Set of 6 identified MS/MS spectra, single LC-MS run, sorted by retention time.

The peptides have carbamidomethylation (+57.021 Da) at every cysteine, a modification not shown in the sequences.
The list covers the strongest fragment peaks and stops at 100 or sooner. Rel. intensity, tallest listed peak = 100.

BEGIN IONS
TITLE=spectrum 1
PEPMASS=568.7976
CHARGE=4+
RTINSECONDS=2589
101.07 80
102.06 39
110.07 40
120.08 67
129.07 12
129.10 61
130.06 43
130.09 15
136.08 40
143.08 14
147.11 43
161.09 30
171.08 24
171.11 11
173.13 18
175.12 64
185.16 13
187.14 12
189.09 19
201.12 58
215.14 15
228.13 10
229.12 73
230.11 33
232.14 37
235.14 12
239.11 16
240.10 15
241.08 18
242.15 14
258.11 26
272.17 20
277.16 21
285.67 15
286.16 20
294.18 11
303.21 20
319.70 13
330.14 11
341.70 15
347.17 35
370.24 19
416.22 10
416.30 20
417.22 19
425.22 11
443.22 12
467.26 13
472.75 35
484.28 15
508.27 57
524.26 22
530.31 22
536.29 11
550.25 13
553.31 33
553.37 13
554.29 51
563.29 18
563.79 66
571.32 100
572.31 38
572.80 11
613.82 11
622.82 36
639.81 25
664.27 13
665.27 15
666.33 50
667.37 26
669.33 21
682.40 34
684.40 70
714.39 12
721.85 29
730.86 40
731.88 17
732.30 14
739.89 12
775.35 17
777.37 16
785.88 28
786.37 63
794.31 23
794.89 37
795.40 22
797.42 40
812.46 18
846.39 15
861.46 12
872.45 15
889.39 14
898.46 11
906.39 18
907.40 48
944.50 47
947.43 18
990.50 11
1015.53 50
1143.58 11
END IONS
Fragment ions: 101.07 = immonium Q | 102.06 = immonium E | 110.07 = immonium H | 120.08 = immonium F | 161.09 = int. ST-CO | 171.08 = int. ST-H2O | 173.13 = int. SI-CO | 175.12 = y1 | 189.09 = int. ST | 201.12 = int. SI | 230.11 = int. TQ | 240.10 = int. QE-H2O | 242.15 = int. LQ | 258.11 = int. QE | 277.16 = b5-H2O++ | 286.16 = b5++ | 303.21 = y2 | 330.14 = int. QNS | 341.70 = y5++ | 370.24 = b3 | 416.30 = y3 | 443.22 = int. LQNS | 467.26 = b4-NH3 | 472.75 = y7++ | 484.28 = b4 | 508.27 = y8++ | 553.31 = b5-H2O | 554.29 = b5-NH3 | 563.29 = y9-H2O++ | 563.79 = y9-NH3++ | 571.32 = b5 | 613.82 = y10-H2O++ | 622.82 = y10++ | 666.33 = y11++ | 667.37 = b6-NH3 | 682.40 = y5 | 684.40 = b6 | 721.85 = y12-H2O++ | 730.86 = y12++ | 785.88 = y13-H2O++ | 786.37 = y13-NH3++ | 794.89 = y13++ | 797.42 = y6 | 812.46 = b7 | 944.50 = y7 | 1015.53 = y8 | 1143.58 = y9
Plausible peptides:
1. KLQNSIQESTQAFDEHLKR (confidence 0.99)

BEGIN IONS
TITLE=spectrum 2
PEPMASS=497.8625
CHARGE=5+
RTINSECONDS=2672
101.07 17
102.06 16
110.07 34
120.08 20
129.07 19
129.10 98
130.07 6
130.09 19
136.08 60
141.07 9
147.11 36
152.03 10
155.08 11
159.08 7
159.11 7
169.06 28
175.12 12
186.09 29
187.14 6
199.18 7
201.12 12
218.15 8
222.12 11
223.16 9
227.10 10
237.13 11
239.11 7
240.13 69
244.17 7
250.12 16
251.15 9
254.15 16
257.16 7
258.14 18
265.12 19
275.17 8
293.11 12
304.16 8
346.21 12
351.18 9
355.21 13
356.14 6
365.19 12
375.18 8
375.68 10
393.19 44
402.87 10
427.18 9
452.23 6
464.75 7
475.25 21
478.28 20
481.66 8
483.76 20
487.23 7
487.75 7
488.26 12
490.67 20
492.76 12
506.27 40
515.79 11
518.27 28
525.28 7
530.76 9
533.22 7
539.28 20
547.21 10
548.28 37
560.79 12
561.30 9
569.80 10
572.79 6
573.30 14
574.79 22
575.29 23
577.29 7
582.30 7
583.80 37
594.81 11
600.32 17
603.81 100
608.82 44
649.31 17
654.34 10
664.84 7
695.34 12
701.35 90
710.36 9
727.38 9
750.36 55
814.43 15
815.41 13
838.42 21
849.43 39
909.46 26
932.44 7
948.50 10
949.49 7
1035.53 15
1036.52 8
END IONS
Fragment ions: 101.07 = immonium Q | 102.06 = a1 | 110.07 = immonium H | 120.08 = immonium F | 129.10 = y1-H2O | 130.09 = y1-NH3 | 147.11 = y1 | 240.13 = b2-H2O | 257.16 = y2-H2O | 258.14 = b2 | 275.17 = y2 | 346.21 = y3 | 351.18 = y6++ | 356.14 = int. PEE | 393.19 = int. PGTH | 402.87 = y11+++ | 427.18 = int. PEEA | 475.25 = y4 | 506.27 = int. PGTHI | 539.28 = b9-H2O++ | 548.28 = b9++ | 574.79 = b10-H2O++ | 575.29 = b10-NH3++ | 582.30 = int. PSIFH | 583.80 = b10++ | 594.81 = y11-H2O++ | 603.81 = y11++ | 701.35 = y6 | 710.36 = int. PSIFHQ | 814.43 = y7 | 815.41 = y15-NH3++ | 949.49 = b8-H2O
Plausible peptides:
1. EKPSIFHQQALPGTHIPEEAQK (confidence 0.90)

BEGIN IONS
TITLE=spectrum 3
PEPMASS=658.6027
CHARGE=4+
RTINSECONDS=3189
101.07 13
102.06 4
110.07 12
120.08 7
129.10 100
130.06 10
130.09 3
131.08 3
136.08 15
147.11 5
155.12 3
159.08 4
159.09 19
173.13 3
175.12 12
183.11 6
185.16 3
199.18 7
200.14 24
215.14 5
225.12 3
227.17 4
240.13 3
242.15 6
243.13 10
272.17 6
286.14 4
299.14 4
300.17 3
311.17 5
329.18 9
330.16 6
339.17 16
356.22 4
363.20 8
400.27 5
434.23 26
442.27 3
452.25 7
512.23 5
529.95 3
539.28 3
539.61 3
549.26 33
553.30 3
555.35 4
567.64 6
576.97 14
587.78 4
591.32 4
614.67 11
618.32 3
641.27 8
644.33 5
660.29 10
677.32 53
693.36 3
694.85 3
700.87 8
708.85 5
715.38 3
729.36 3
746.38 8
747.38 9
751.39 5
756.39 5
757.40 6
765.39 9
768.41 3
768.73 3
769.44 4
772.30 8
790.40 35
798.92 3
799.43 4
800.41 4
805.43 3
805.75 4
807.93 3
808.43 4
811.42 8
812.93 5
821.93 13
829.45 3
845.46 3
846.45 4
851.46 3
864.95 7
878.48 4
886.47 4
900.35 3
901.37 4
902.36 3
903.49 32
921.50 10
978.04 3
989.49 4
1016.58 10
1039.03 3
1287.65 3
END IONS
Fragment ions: 101.07 = immonium Q | 102.06 = immonium E | 110.07 = immonium H | 131.08 = int. AS-CO | 159.08 = int. AS | 159.09 = immonium W | 175.12 = y1 | 183.11 = b2-NH3 | 199.18 = int. LI-CO | 200.14 = b2 | 215.14 = int. EL-CO | 225.12 = int. EL-H2O | 227.17 = int. LI | 242.15 = int. IQ | 243.13 = int. EL | 272.17 = int. WL-CO | 300.17 = int. WL | 311.17 = b3-H2O | 329.18 = b3 | 330.16 = y6-H2O++ | 339.17 = y6++ | 356.22 = int. ELI | 363.20 = y3 | 434.23 = y4 | 452.25 = y8++ | 539.28 = b13+++ | 539.61 = b13+++ iso1 | 549.26 = y5 | 555.35 = b5 | 576.97 = b14+++ | 614.67 = b15+++ | 660.29 = y6-NH3 | 677.32 = y6 | 715.38 = b12++ | 768.41 = y19+++ | 769.44 = b7 | 790.40 = y7 | 798.92 = y13++ | 799.43 = y13++ iso1 | 811.42 = y20+++ | 864.95 = b14++ | 886.47 = y8-NH3 | 903.49 = y8 | 921.50 = b15++ | 978.04 = b16++ | 989.49 = y16++ | 1016.58 = y9 | 1039.03 = y17++
Plausible peptides:
1. AKELIVN[Deamidated]HEKEHWLLIQDASTR (confidence 0.99)

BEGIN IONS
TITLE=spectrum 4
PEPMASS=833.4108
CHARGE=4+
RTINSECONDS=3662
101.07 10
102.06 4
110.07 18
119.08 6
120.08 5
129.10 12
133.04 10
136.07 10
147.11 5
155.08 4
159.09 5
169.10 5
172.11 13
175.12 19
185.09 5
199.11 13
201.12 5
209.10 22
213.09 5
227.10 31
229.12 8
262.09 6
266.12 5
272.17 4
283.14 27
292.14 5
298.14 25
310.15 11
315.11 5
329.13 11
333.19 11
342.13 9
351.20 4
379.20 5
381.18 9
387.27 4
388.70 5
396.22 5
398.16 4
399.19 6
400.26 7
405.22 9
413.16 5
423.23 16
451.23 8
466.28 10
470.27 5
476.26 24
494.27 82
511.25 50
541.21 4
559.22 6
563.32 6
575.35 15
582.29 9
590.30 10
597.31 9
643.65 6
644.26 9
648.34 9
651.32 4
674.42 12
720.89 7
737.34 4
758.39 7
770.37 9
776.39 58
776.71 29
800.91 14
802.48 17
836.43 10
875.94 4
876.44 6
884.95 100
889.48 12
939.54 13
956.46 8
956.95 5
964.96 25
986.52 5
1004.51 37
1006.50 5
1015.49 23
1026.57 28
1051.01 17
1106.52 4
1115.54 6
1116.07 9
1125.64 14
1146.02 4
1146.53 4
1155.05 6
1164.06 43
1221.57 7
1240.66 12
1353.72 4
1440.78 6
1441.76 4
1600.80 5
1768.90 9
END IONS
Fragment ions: 101.07 = immonium Q | 102.06 = immonium E | 110.07 = immonium H | 133.04 = immonium C(cam) | 155.08 = int. PG | 169.10 = int. AP | 175.12 = y1 | 185.09 = int. DP-CO | 199.11 = int. PE-CO | 201.12 = int. SL | 209.10 = b2 | 213.09 = int. DP | 227.10 = int. PE | 229.12 = int. ID | 262.09 = int. TC | 266.12 = int. HQ | 283.14 = int. PGQ | 292.14 = b3-H2O | 298.14 = int. PEA | 310.15 = b3 | 329.13 = int. CPA | 342.13 = int. DPE | 387.27 = y3 | 388.70 = b8++ | 396.22 = int. PGQI | 399.19 = int. PEAT | 405.22 = b4-H2O | 413.16 = int. DPEA | 423.23 = b4 | 466.28 = a5 | 470.27 = y8++ | 476.26 = b5-H2O | 494.27 = b5 | 511.25 = int. PGQID | 559.22 = int. PEATC | 563.32 = y10++ | 575.35 = y5 | 590.30 = y16+++ | 643.65 = y17+++ | 648.34 = b7 | 651.32 = b13++ | 674.42 = y6 | 720.89 = y13++ | 758.39 = b8-H2O | 800.91 = y14++ | 802.48 = y7 | 836.43 = y15++ | 875.94 = y16-H2O++ | 876.44 = y16-NH3++ | 884.95 = y16++ | 889.48 = b9 | 939.54 = y8 | 956.46 = y17-NH3++ | 964.96 = y17++ | 1004.51 = b10 | 1015.49 = y18++ | 1026.57 = y9 | 1051.01 = y19++ | 1106.52 = y20-H2O++ | 1115.54 = y20++ | 1125.64 = y10 | 1155.05 = y21-H2O++ | 1164.06 = y21++ | 1221.57 = y22++ | 1240.66 = y11 | 1440.78 = y13 | 1600.80 = y14 | 1768.90 = y16
Plausible peptides:
1. AHTLAPGQIDPEATCPACSLDVSHQVSTLVR (confidence 0.99)

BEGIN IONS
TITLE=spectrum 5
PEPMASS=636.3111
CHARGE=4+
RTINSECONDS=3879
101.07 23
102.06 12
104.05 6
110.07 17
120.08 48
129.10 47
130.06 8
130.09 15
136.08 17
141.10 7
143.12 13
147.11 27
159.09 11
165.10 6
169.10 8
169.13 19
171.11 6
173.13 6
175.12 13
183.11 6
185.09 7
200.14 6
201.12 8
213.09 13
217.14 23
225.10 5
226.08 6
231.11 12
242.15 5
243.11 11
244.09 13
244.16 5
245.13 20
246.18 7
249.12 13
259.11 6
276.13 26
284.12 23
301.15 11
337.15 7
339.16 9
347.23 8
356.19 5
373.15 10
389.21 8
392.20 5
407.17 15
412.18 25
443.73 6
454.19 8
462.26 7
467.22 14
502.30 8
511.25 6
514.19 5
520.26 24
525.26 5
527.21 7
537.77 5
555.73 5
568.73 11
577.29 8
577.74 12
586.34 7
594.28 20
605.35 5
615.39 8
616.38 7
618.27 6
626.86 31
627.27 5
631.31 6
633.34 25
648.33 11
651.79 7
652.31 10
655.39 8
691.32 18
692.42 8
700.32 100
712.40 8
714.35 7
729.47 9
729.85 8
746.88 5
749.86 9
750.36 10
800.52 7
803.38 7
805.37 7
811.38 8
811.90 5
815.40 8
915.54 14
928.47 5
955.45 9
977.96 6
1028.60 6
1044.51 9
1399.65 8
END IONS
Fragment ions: 101.07 = immonium Q | 104.05 = immonium M | 110.07 = immonium H | 120.08 = immonium F | 129.10 = y1-H2O | 130.09 = y1-NH3 | 147.11 = y1 | 159.09 = immonium W | 217.14 = a2 | 245.13 = b2 | 246.18 = y2 | 284.12 = int. PAD | 347.23 = y3 | 389.21 = int. FQL | 392.20 = b3 | 407.17 = int. MFQ | 412.18 = int. PADQ | 443.73 = y7++ | 467.22 = y11+++ | 511.25 = int. PADQV | 514.19 = int. PDWD | 520.26 = b4 | 594.28 = y9++ | 605.35 = a5 | 633.34 = b5 | 651.79 = y10++ | 691.32 = y11-H2O++ | 700.32 = y11++ | 749.86 = y12++ | 750.36 = y12++ iso1 | 805.37 = y13-NH3++ | 955.45 = y16++ | 1044.51 = b9 | 1399.65 = y11
Plausible peptides:
1. IMFQLPADQVPDWDDRMHTVK (confidence 0.99)

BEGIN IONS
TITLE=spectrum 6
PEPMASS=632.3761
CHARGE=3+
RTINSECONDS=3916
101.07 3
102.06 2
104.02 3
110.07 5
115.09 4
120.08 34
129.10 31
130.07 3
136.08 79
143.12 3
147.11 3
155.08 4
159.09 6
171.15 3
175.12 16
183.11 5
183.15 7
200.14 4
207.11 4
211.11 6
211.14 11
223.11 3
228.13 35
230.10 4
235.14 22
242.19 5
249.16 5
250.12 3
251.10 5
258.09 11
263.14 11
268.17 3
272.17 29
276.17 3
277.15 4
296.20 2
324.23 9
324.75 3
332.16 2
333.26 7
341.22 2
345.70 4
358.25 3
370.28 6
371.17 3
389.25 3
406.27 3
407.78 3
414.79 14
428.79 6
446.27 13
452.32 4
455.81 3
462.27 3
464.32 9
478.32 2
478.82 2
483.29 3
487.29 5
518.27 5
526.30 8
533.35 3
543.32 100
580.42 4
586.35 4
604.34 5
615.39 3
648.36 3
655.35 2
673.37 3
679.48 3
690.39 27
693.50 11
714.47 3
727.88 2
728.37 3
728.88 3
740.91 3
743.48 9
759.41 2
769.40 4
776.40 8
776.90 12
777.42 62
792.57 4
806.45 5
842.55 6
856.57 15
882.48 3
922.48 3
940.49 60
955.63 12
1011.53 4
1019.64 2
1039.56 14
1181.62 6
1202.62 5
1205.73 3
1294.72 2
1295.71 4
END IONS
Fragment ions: 120.08 = immonium F | 136.08 = immonium Y | 155.08 = int. PG | 175.12 = y1 | 183.15 = int. PL-CO | 211.14 = int. PL | 223.11 = int. YS-CO | 235.14 = int. YV-CO | 242.19 = b2 | 249.16 = int. IY-CO | 251.10 = int. YS | 263.14 = int. YV | 268.17 = int. PGL | 272.17 = y5++ | 276.17 = y2 | 277.15 = int. IY | 324.23 = int. PLI | 332.16 = int. SFP | 345.70 = y6++ | 370.28 = b3 | 389.25 = y3 | 428.79 = b7++ | 446.27 = y4 | 452.32 = int. LKPL | 478.32 = b8++ | 478.82 = b8++ iso1 | 487.29 = int. PLIY | 526.30 = y5-NH3 | 543.32 = y5 | 580.42 = b5 | 673.37 = y6-NH3 | 690.39 = y6 | 693.50 = b6 | 759.41 = y7-H2O | 777.42 = y7 | 856.57 = b7 | 922.48 = y8-H2O | 940.49 = y8 | 955.63 = b8 | 1039.56 = y9 | 1202.62 = y10 | 1205.73 = b10
Plausible peptides:
1. KLKPLIYVYSFPGLTR (confidence 0.99)
Apparently also in the isolation window: LNIPCLGLEINHTIER/3 at m/z 631.34, with 228.13 = b2 | 341.22 = b3 | 655.35 = y5 | 769.40 = y6 | 882.48 = y7 | 1011.53 = y8 | 1181.62 = y10 | 1294.72 = y11

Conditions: Sample: Homo sapiens. Experimental condition: material: ejaculated spermatozoa. The digestion used trypsin. Note that fragmentation was by HCD.